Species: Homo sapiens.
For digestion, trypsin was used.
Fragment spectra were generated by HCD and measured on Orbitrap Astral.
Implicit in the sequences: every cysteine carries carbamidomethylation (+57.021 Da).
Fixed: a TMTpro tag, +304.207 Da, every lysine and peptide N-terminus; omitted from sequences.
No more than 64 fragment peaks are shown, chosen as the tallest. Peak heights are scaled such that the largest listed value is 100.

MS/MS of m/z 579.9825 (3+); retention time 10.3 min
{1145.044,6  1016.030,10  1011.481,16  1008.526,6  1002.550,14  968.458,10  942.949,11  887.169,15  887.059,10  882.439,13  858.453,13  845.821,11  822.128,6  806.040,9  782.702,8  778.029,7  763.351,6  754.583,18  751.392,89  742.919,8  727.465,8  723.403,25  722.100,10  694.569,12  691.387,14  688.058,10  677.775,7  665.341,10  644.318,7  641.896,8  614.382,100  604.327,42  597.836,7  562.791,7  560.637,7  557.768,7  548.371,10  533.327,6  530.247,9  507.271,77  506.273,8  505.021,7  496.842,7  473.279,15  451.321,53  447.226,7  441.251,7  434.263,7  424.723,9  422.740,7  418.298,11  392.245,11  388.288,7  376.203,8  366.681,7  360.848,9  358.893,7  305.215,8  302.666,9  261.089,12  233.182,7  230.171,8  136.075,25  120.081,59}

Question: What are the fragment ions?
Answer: 451.32 y1 +K, 614.38 y2 +Y, 727.47 y3 +I, 392.25 b1 +S, 507.27 b2 +D, 604.33 b3 +P, 751.39 b4 +F, 882.44 b5 +M, 1011.48 b6 +E, 665.34 y8-NH3^2, 723.40 a4, 261.09 internal-ME, 120.08 imm. F, 136.08 imm. Y, 305.22 cleaved tag

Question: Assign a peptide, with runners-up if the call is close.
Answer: SDPFMEIYK
Assignment confidence: very high